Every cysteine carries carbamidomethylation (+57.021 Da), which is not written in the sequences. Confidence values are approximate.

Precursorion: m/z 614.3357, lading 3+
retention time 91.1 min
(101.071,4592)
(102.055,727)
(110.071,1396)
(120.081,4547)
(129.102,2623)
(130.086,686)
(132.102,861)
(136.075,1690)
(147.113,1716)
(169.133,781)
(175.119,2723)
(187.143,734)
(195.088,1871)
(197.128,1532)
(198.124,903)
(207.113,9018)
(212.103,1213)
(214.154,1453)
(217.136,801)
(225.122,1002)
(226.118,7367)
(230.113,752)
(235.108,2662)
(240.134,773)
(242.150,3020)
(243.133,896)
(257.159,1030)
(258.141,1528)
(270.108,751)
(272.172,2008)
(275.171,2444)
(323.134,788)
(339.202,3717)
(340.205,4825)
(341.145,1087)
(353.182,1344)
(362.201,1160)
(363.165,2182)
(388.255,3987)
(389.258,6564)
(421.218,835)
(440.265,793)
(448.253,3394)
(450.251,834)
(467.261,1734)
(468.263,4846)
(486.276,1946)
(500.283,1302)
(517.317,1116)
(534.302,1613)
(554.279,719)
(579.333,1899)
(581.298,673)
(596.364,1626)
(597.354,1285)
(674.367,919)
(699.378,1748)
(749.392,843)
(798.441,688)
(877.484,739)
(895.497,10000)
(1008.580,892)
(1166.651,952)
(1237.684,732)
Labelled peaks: 147.113 y1 +K, 275.171 y2 +Q, 362.201 y3 +S, 699.378 y6 +SHI, 798.441 y7 +V, 895.497 y8 +P, 448.253 y8^2, 1008.580 y9 +L, 1166.651 y11 +SA, 1237.684 y12 +A, 877.484 y16^2, 235.108 b2 +SF, 363.165 b3 +Q, 129.102 y1-H2O, 130.086 y1-NH3, 257.159 y2-H2O, 258.141 y2-NH3, 674.367 y13-H2O^2, 207.113 a2, 212.103 internal ASA-H2O, 230.113 internal ASA, 421.218 internal PVSH, 534.302 internal PVSHI, 101.071 immonium Q, 110.071 immonium H, 120.081 immonium F
Call: SFQIQASALPVSHISQK
Match confidence: 0.99
Modifications: none; Calculated monoisotopic mass: 1839.9843 Da; Bond coverage: 12 of 16; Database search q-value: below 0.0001; From protein: Intermembrane lipid transfer protein VPS13A (Vps13a, Q5H8C4)

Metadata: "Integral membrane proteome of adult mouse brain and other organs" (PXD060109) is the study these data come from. Derived from Mus musculus. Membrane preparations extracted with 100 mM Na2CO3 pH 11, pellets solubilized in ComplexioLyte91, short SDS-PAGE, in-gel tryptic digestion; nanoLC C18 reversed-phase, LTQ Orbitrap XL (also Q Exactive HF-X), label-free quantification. Sample details: genotype: wild type; material: forebrain; extract: integral membrane fraction (carbonate-extracted); time: adult. Digestion protease: trypsin.